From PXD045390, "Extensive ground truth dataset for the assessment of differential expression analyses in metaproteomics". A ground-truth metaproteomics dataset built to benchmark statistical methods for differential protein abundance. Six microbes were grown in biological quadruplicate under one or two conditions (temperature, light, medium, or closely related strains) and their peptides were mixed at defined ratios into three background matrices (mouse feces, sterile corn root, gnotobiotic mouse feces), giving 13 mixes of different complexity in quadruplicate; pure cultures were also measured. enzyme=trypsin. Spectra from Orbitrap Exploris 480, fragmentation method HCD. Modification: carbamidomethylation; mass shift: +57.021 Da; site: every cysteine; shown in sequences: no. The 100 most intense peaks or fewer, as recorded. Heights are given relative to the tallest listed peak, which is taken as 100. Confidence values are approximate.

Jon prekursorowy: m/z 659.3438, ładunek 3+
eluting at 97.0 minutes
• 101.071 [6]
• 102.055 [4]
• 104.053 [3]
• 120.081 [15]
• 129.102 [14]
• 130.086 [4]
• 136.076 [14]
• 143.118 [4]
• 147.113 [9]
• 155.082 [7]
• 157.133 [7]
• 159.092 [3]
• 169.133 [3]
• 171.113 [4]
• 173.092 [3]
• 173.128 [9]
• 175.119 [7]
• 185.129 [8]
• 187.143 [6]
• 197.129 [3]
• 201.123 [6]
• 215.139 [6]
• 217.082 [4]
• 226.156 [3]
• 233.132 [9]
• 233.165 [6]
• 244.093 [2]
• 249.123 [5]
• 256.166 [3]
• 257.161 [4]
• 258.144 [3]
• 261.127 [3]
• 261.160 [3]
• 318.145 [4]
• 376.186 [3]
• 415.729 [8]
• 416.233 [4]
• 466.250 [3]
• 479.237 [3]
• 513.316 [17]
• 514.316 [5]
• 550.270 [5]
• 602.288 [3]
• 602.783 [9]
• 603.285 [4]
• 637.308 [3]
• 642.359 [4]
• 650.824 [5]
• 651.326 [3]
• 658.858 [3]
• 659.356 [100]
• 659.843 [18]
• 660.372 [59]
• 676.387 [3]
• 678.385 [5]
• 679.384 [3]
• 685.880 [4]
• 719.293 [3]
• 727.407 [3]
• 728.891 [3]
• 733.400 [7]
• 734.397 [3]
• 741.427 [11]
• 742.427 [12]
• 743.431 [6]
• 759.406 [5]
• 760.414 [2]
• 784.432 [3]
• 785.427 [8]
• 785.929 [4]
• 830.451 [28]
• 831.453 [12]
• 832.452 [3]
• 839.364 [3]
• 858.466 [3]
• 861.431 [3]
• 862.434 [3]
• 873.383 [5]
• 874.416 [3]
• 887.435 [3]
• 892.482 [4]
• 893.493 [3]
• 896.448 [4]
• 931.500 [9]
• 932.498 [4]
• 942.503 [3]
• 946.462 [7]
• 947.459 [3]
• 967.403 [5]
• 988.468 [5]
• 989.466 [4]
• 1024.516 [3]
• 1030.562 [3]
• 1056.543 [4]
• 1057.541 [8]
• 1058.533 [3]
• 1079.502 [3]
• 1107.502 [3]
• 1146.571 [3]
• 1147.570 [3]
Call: M(+15.99)LDDLDKVVTPGYPAIGR (confidence 0.99)
Calculated mass: 1975.0085 Da
Error: +0.6 ppm
Backbone bonds with an ion: 9 of 17
Observed mass: 1975.010 Da
Order not fixed by the main ion series: M1-L2, D3-D6, K7-V8, P14-G17
Peak annotations: [(830.451, "y8"), (513.316, "y5"), (136.076, "imm. Y"), (831.453, "y8 M+1"), (233.132, "a2"), (931.500, "y9"), (415.729, "y8²⁺"), (175.119, "y1"), (733.400, "y7"), (946.462, "b8"), (650.824, "b12²⁺"), (514.316, "y5 M+1"), (257.161, "y5²⁺"), (932.498, "y9 M+1"), (318.145, "int. PGY"), (416.233, "y8²⁺ M+1"), (1030.562, "y10"), (832.452, "y8 M+2"), (104.053, "imm. M"), (676.387, "y6"), (197.129, "b2-CH4SO"), (651.326, "b12²⁺ M+1"), (261.127, "b2"), (947.459, "b8 M+1"), (466.250, "y9²⁺"), (1146.571, "b10"), (1147.570, "b10 M+1"), (719.293, "b6")]